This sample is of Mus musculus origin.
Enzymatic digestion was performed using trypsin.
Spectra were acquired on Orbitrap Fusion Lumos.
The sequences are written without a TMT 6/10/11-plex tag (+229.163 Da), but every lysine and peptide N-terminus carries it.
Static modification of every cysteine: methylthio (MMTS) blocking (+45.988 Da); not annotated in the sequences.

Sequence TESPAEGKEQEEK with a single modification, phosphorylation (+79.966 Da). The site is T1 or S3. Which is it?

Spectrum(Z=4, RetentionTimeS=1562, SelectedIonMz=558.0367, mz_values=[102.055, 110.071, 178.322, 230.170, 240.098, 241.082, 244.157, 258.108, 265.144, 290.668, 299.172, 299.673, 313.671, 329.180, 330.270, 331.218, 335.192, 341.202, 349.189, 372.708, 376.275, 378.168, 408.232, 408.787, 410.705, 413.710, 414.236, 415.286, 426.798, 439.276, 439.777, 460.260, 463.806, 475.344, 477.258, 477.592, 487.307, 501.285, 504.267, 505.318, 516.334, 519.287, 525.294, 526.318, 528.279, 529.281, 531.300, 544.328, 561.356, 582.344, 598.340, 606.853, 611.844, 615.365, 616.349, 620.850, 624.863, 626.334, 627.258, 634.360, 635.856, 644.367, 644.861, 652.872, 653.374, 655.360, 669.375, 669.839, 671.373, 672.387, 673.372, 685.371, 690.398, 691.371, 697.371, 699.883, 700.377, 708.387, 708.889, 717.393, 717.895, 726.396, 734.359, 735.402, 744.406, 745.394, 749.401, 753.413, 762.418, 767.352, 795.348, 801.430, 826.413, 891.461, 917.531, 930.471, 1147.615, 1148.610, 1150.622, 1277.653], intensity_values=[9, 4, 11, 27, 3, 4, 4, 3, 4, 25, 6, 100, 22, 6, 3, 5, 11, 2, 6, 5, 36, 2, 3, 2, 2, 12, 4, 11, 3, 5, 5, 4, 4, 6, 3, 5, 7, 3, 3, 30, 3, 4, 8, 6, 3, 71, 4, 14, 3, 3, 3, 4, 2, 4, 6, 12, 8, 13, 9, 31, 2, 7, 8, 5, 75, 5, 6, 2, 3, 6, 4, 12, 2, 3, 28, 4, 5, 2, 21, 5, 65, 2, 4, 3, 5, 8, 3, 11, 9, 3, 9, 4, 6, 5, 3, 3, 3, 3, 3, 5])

The assignment to S3 agrees with b1 at 331.218 and b2 at 460.260, while the assignment to T1 does not. The modification is assigned to S3: TES(ph)PAEGKEQEEK.

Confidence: confident
Peak labels:
* 102.055 = Imm-E
* 230.170 = intact tag
* 240.098 = internal EQ-H2O
* 244.157 = y2-H2O 2+
* 258.108 = internal EQ
* 331.218 = b1
* 372.708 = y4-H2O 2+
* 376.275 = y1
* 415.286 = internal GK
* 460.260 = b2
* 487.307 = y2-H2O
* 505.318 = y2
* 526.318 = internal EGK-H2O
* 529.281 = b3-H3PO4
* 544.328 = internal EGK
* 615.365 = internal KEQ
* 616.349 = y3-H2O
* 620.850 = b8-H3PO4 2+
* 624.863 = y6 2+
* 626.334 = b4-H3PO4
* 627.258 = b3
* 634.360 = y3
* 644.367 = y7-H2O 2+
* 644.861 = y7-NH3 2+
* 653.374 = y7 2+
* 669.839 = b8 2+
* 672.387 = internal GKEQ
* 673.372 = internal EGKE
* 685.371 = b9-H3PO4 2+
* 697.371 = b5-H3PO4
* 708.889 = y8-H2O 2+
* 717.895 = y8 2+
* 734.359 = b9 2+
* 744.406 = y4-H2O
* 745.394 = y4-NH3
* 749.401 = b10-H3PO4 2+
* 753.413 = y9 2+
* 762.418 = y4
* 767.352 = a5
* 795.348 = b5
* 826.413 = b6-H3PO4
* 891.461 = y5